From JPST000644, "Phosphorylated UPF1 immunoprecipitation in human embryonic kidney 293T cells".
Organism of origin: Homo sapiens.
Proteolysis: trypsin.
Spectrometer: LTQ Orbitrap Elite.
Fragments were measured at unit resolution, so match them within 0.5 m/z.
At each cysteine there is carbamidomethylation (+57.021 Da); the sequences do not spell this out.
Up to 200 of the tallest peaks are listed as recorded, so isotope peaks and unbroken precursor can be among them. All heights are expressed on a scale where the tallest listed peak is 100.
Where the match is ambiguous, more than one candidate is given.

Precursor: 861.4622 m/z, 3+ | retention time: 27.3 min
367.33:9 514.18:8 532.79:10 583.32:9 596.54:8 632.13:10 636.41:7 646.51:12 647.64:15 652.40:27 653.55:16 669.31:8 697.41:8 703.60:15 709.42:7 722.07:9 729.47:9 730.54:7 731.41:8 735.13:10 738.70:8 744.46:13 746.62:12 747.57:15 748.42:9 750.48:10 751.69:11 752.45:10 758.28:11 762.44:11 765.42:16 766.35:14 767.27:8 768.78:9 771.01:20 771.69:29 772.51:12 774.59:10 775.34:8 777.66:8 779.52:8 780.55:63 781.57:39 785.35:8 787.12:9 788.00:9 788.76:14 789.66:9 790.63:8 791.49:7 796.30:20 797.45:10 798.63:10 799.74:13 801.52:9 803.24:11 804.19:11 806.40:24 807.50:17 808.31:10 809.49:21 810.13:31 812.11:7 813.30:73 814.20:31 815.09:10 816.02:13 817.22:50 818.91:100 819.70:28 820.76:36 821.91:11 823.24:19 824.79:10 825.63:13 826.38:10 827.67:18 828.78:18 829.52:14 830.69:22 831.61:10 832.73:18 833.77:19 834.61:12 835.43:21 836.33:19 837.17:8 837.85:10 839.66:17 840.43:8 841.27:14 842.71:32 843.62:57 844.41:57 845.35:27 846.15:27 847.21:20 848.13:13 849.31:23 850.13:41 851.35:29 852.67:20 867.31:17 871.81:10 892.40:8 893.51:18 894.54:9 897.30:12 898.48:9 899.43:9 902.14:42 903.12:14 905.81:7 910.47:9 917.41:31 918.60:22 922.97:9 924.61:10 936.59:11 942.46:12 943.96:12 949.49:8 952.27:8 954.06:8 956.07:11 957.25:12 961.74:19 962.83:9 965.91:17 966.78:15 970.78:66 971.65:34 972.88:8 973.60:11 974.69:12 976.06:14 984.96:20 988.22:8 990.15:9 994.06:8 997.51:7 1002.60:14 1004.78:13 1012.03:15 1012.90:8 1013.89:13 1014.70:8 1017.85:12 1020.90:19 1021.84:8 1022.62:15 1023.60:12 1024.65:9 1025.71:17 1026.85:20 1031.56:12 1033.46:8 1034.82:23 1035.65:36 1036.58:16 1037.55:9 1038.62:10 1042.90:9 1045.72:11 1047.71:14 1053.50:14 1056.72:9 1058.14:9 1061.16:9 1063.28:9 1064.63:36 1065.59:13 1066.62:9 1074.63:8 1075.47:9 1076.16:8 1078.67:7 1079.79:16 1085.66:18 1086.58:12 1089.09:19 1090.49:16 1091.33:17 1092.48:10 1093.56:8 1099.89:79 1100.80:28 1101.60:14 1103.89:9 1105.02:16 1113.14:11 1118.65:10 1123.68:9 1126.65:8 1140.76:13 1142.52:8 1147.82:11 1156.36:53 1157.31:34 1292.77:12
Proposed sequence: (ac)-TKLEEHLEGIVNIFHQYSVRK - favoured, 70% / TK(ac)LEEHLEGIVNIFHQYSVRK - outside chance, 30%
Source protein: Protein S100-A12 (S100A12, P80511); Measured neutral mass: 2581.365 Da
Peak identities for the first candidate:
mz,ion
514.18,b4
646.51,y10²⁺ or b11²⁺
652.40,y5
703.60,b12²⁺
780.55,y6 or b6
902.14,y15²⁺ or b15²⁺
917.41,y7
918.60,y7+i
970.78,y16²⁺
1022.62,b8
1023.60,b8+i
1064.63,y8
1065.59,y8+i
1099.89,y18²⁺
1140.76,b19²⁺
1156.36,y19²⁺